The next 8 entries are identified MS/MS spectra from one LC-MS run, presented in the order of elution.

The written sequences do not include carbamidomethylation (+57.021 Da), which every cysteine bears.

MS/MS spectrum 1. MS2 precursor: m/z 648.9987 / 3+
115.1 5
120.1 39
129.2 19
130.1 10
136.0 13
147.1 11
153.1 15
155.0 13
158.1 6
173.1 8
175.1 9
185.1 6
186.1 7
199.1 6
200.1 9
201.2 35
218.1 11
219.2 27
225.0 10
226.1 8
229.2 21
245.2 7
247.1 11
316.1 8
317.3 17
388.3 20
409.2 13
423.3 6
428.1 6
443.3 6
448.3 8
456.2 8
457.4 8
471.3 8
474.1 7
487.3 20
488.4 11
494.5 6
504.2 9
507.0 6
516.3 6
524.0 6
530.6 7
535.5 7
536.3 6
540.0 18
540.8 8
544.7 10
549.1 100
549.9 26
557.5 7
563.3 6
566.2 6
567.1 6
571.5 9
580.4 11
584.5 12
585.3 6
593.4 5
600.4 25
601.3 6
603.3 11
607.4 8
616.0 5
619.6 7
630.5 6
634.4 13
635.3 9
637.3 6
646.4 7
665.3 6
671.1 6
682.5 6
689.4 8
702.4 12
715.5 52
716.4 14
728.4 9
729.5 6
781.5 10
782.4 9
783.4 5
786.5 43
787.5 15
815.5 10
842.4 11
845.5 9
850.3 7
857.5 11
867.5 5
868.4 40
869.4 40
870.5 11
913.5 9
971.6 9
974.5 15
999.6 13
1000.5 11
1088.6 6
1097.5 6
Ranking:
  FVSHPGGYENAADLVAGLK [99%]
Mods: none | Precursor error: +0.1 ppm | Measured neutral mass: 1943.974 Da
Labelled peaks:
imm. F 120.1
y1-H2O 129.2
imm. Y 136.0
y1 147.1
a2 219.2
b2-H2O 229.2
b2 247.1
y3 317.3
y4 388.3
b8++ 423.3
a4 443.3
b4 471.3
y5 487.3
b10++ 544.7
b11++ 580.4
y6 600.4
y6 13C 601.3
b12++ 616.0
b7 682.5
y14++ 689.4
y7 715.5
y7 13C 716.4
y8 786.5
y8 13C 787.5
b8 845.5
y9 857.5
y10 971.6
b9 974.5
b10 1088.6

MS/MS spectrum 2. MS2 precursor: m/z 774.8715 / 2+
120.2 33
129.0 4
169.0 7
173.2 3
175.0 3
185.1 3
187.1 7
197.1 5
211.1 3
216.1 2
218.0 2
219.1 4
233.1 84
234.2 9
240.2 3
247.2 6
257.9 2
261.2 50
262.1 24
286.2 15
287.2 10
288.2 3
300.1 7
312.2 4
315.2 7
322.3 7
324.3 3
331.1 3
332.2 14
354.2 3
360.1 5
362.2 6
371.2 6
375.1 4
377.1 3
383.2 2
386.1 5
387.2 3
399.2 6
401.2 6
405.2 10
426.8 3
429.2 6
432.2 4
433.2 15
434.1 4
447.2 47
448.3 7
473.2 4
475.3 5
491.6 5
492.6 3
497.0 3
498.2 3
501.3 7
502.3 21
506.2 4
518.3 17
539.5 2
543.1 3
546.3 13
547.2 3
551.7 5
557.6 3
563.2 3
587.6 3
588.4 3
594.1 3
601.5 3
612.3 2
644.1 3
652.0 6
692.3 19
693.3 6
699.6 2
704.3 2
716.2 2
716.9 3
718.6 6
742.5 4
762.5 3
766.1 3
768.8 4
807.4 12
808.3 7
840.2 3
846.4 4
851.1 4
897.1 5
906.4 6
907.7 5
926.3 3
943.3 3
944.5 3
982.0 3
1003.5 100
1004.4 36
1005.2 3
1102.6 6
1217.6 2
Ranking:
  FIADVPVDWEDSR [99%]
Mods: none | Precursor error: +1.8 ppm | Measured neutral mass: 1547.728 Da
Labelled peaks:
y1 175.0
a2 233.1
b2 261.2
y2 262.1
b3 332.2
y3-NH3 360.1
y3 377.1
b4-H2O 429.2
b4 447.2
b4 13C 448.3
y8++ 502.3
y4 506.2
a5 518.3
b5 546.3
b5 13C 547.2
y5 692.3
y5 13C 693.3
b7 742.5
y6 807.4
y6 13C 808.3
y7 906.4
y8 1003.5
y8 13C 1004.4
y9 1102.6
y10 1217.6

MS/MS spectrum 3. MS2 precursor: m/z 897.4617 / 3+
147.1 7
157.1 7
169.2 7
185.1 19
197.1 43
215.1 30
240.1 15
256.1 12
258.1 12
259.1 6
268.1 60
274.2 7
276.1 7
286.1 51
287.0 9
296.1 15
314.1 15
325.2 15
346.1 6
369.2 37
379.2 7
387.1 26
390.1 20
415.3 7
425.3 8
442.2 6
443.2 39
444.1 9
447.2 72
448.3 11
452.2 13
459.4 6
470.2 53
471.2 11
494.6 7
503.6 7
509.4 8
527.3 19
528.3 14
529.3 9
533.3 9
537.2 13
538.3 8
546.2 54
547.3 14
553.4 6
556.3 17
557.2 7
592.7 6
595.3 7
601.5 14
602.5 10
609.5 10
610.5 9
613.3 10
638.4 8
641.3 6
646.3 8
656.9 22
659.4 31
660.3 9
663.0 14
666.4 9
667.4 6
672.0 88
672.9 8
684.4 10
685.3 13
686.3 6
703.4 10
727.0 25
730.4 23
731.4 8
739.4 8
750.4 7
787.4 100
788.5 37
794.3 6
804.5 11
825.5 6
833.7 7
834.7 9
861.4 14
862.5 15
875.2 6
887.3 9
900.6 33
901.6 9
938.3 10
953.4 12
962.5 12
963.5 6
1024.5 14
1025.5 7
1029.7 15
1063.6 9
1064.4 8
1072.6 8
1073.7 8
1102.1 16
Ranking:
  (ac)-ATATTGTGIHAPVQPSEELGAIVGNEK [99%]
Mods: acetylation on the N-terminus | Precursor error: +2.7 ppm | Measured neutral mass: 2689.363 Da
Labelled peaks:
y1 147.1
b2-H2O 197.1
b2 215.1
a3 or y2-H2O 258.1
b3-H2O 268.1
y2 276.1
b3 286.1
b4-H2O 369.2
b4 387.1
y3 390.1
y4 447.2
y4 13C 448.3
b5-H2O 470.2
b5-H2O 13C 471.2
b6-H2O 527.3
y5 546.2
y5 13C 547.3
y6-H2O 641.3
b7 646.3
y6 659.4
y6 13C 660.3
y13++ 672.0
b8-H2O 685.3
b8-H2O 13C 686.3
b8 703.4
y7 730.4
y7 13C 731.4
y8 787.4
y8 13C 788.5
y9 900.6
y9 13C 901.6
y18++ 938.3
b10 953.4
b11 1024.5
b11 13C 1025.5
y10 1029.7
y22++ 1102.1

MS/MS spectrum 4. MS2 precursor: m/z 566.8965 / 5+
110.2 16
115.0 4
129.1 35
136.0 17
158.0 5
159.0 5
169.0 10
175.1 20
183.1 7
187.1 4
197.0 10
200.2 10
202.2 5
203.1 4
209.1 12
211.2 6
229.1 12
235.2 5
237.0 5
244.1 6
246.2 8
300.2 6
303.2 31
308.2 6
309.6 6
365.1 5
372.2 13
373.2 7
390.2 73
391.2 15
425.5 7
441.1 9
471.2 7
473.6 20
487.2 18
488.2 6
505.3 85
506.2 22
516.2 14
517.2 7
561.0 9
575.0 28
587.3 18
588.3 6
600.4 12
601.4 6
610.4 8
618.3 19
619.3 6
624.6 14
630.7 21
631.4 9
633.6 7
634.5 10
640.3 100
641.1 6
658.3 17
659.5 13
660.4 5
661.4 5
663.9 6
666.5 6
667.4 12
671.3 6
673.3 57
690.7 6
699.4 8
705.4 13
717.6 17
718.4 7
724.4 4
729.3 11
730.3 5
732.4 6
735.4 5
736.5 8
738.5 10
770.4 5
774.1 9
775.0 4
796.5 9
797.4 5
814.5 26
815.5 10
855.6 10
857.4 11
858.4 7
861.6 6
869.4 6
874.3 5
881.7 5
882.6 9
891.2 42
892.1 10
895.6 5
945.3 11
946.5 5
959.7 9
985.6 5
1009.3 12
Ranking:
  KAGGSDAAAQKYVADLYAHVPVLDSGAR [99%]
Mods: none | Precursor error: +1.8 ppm | Measured neutral mass: 2829.446 Da
Labelled peaks:
imm. H 110.2
b3++ 129.1
imm. Y 136.0
y1 175.1
b2-NH3 183.1
b2 200.2
y2-NH3 or a3 229.1
y2 246.2
y3 303.2
y6++ 309.6
y4-H2O 372.2
y4 390.2
y4 13C 391.2
y5-H2O 487.2
y5 505.3
y5 13C 506.2
b6 516.2
b12++ 575.0
b7 587.3
b7 13C 588.3
y6-H2O 600.4
y6-H2O 13C 601.4
y6 618.3
y6 13C 619.3
b13++ 624.6
b8-H2O or b19+++ 640.3
b8 658.3
b20+++ 673.3
b15++ 717.6
b9 729.3
b9 13C 730.3
b16++ 774.1
y8-H2O 796.5
y8 814.5
y8 13C 815.5
b17++ 855.6
b10 857.4
b10 13C 858.4
b18++ 891.2
b19++ 959.7
b11 985.6
b20++ 1009.3

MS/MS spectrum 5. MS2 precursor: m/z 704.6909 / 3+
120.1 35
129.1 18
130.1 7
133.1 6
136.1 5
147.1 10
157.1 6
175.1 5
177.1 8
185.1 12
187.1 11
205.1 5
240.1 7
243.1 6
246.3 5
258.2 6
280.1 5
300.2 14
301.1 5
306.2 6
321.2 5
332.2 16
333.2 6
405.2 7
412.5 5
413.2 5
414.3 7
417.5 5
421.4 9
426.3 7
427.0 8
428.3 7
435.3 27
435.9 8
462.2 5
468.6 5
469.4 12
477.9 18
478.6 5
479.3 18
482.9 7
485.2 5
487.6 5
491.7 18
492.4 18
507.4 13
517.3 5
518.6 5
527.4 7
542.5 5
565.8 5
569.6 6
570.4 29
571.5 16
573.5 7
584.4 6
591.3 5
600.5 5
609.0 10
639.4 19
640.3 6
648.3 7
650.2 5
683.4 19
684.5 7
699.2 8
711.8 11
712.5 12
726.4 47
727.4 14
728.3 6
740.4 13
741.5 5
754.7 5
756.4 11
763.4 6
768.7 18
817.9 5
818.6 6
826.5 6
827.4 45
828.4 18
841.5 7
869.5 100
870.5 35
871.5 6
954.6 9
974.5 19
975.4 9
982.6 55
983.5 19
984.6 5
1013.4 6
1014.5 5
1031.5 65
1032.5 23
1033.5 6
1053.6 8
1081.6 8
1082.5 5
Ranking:
  IRNGELGELVGFTSCFGQK [99%]
Mods: only the fixed ones | Precursor error: +1.8 ppm | Measured neutral mass: 2111.051 Da
Labelled peaks:
imm. F 120.1
y1-H2O 129.1
y1 147.1
y2-NH3 258.2
y3 332.2
b8++ 435.3
y4-NH3 462.2
y4 479.3
b9++ 491.7
y9-H2O++ 507.4
y10++ 565.8
y5 639.4
y5 13C 640.3
b6 683.4
b6 13C 684.5
y6 726.4
y6 13C 727.4
b7 740.4
b7 13C 741.5
y7 827.4
y7 13C 828.4
b8 869.5
b8 13C 870.5
y8 974.5
y8 13C 975.4
b9 982.6
y9 1031.5
y9 13C 1032.5
b10 1081.6
b10 13C 1082.5

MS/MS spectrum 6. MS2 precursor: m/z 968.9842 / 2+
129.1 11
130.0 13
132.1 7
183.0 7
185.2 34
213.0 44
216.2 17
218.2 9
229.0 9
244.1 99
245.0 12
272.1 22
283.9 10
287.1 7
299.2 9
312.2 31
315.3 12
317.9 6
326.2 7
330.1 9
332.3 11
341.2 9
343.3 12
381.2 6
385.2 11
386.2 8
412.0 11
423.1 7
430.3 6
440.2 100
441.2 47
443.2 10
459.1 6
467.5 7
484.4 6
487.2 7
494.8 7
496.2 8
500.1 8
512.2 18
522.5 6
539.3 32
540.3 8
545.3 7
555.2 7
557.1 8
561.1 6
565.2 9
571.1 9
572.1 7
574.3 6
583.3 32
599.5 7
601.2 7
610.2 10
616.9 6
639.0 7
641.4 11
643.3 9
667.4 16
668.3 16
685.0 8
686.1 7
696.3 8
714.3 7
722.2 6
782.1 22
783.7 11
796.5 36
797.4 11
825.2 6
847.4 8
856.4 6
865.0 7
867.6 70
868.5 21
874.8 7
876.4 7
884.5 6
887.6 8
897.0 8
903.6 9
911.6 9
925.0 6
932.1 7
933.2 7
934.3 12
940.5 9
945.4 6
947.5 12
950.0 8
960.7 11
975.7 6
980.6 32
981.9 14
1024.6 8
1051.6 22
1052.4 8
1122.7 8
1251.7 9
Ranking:
  GWMPDVEAALAEQVPAPR [99%]
Mods: none | Precursor error: +1.3 ppm | Measured neutral mass: 1935.954 Da
Labelled peaks:
a2 216.2
b2 244.1
y2 272.1
y3-NH3 326.2
y3 343.3
y4 440.2
y5 539.3
y5 13C 540.3
y6 667.4
y15++ 782.1
y7 796.5
y16++ 847.4
y8 867.6
y8 13C 868.5
y17++ 940.5
y9 980.6
y10 1051.6
y11 1122.7
y12 1251.7

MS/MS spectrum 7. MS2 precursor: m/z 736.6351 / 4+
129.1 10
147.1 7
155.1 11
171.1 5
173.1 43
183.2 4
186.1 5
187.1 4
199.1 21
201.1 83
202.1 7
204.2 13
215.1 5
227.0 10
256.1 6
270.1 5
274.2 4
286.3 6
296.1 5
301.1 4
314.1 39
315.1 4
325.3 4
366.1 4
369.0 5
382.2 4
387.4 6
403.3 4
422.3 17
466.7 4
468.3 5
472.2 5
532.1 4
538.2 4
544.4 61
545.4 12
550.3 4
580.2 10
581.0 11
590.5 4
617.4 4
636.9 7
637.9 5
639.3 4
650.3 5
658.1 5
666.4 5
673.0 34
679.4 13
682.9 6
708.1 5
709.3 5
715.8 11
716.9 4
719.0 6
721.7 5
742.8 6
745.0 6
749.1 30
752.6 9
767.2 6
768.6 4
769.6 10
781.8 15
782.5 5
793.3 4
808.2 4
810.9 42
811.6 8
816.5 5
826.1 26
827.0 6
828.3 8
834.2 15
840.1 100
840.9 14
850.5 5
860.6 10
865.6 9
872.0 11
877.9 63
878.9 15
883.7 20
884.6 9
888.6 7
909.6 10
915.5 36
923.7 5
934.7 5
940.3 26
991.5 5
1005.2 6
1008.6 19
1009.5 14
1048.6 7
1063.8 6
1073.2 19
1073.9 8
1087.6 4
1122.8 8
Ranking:
  AELLSSVVEHIDITSFDARPIIDSMGK [99%]
Mods: none | Precursor error: +1.8 ppm | Measured neutral mass: 2942.511 Da
Labelled peaks:
y1-H2O 129.1
y1 147.1
a2 173.1
b2 201.1
y2 204.2
a3 286.3
b3 314.1
y4 422.3
y10++ 544.4
y6 650.3
y18+++ 673.0
y19+++ 715.8
y13++ 719.0
y14++ 769.6
y22+++ 810.9
y15++ 826.1
y23+++ 840.1
y8 860.6
y24+++ 877.9
y16++ 883.7
y25+++ 915.5
y17++ 940.3
y18++ 1008.6
y19++ 1073.2
y10 1087.6
y20++ 1122.8

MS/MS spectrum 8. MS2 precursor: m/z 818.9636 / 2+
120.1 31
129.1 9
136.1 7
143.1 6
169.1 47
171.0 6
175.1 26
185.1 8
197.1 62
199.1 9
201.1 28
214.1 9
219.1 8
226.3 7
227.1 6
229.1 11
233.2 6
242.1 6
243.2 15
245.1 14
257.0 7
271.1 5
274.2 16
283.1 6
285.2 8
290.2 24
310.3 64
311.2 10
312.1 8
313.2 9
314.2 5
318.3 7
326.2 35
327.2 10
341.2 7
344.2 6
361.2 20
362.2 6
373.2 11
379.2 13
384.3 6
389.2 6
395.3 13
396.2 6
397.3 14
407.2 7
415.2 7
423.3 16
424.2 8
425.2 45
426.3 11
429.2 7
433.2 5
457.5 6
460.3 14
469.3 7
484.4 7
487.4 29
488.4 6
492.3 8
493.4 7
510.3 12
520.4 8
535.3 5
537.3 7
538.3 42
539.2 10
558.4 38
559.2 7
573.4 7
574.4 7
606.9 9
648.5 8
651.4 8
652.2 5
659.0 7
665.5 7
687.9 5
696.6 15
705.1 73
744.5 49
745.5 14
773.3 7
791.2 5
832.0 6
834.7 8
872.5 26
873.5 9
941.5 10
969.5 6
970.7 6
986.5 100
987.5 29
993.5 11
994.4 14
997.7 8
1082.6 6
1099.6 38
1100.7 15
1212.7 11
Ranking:
  DLPVLINQWANVVR [99%]
Mods: none | Precursor error: +1.8 ppm | Measured neutral mass: 1635.913 Da
Labelled peaks:
y1 175.1
a2 201.1
b2 229.1
y2 274.2
b3 326.2
y3 373.2
a4 397.3
b4-H2O 407.2
b4 425.2
b4 13C 426.3
y4-H2O 469.3
y4 487.4
y4 13C 488.4
a5 510.3
b5-H2O 520.4
b5 538.3
b5 13C 539.2
y5 558.4
y5 13C 559.2
y10++ 606.9
b6 651.4
y12++ 705.1
y6 744.5
y6 13C 745.5
y7 872.5
y7 13C 873.5
y8-NH3 969.5
y8 986.5
y8 13C 987.5
y9-NH3 1082.6
y9 1099.6
y9 13C 1100.7
y10 1212.7

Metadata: The study's record names Rhizobium sp. Leaf68 and Sphingomonas sp. Leaf257. Two leaf commensal bacteria, Sphingomonas Leaf257 and Rhizobium Leaf68, were recovered from Arabidopsis phyllosphere after mono- or co-colonization and their proteomes compared. Growth on agar served as a reference to in planta conditions. The aim was to test whether co-occurrence shifts proteome allocation. Digestion was done with trypsin. Spectra from Orbitrap Fusion, fragmentation method HCD. Fragment tolerance: 0.5 m/z.